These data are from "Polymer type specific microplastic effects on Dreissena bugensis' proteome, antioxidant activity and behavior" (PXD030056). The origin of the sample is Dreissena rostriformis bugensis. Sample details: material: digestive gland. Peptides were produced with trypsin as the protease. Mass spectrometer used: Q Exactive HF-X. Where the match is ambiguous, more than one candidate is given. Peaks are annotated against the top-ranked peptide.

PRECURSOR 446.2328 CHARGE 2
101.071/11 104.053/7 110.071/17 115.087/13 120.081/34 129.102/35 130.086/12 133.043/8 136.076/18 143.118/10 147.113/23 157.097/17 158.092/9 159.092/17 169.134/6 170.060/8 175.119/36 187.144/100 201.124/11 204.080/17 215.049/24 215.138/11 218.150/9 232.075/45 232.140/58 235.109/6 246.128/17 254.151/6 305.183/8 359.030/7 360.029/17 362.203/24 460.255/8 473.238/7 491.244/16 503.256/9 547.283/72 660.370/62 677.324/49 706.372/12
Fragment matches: a2 (187.14), y6 (677.32), y1-H2O (129.10), y4 (362.20), y1 (147.11), immonium W (159.09), y5++ (246.13), y5 (491.24), y1-NH3 (130.09), b2 (215.14), y3 (305.18), y5-H2O (473.24)
Best hit: TLWEGGTK (confidence 0.99)
Molecular formula: C40H62N10O13
Precursor mass error: +1.4 ppm
Explained intensity: 37%
Backbone bonds with an ion: 5 of 7
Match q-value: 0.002
From protein: Sulfatase N-terminal domain-containing protein (DPMN_016123, A0A9D4N937)
Peptide ends: one end was not made by the enzyme
Order not shown by the fragments: T1-L2, G6-T7